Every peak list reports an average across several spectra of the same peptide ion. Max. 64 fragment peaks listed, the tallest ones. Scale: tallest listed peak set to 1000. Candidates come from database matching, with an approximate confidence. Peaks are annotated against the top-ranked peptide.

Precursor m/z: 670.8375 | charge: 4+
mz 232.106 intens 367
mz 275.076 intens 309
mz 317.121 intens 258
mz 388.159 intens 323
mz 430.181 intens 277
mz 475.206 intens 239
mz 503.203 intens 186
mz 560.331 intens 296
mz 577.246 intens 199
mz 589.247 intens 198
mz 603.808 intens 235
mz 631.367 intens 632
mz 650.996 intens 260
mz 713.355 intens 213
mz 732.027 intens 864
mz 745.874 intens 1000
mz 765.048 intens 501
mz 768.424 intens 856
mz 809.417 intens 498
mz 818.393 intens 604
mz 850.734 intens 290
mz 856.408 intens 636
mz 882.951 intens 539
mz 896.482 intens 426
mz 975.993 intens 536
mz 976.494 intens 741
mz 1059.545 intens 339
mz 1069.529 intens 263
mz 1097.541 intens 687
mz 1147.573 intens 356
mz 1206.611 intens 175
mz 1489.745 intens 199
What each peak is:
560.33: y5+
631.37: y6+ +A
768.42: y7+ +H
896.48: y8+ +Q
1059.55: y9+ +Y
1206.61: y10+ +F
603.81: y10++
1489.75: y12+ +PW
809.42: y13++ +K
882.95: y14++ +F
975.99: y15++ +W
651.00: y15+++
1097.54: y17++ +GW
732.03: y17+++
765.05: y18+++ +V
818.39: y19+++ +C[Carbamidomethyl]
856.41: y20+++ +N
388.16: b3+ +INC[Carbamidomethyl]
275.08: NC[Carbamidomethyl] internal
317.12: C[Carbamidomethyl]VG internal
430.18: GWW internal
503.20: C[Carbamidomethyl]VGW internal
577.25: GWWF internal
976.49: y15++ isotope
Candidate: INC[Carbamidomethyl]VGWWFKPWFYQHAQTALK
Confidence: 99%
Calculated mass: 2679.3209 Da | Explained intensity: 78% | Order not fixed by the main ion series: G5-W6, P10-W11, Q17-K21

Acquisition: Source organism: Zea mays. Fragment ions were generated by CID.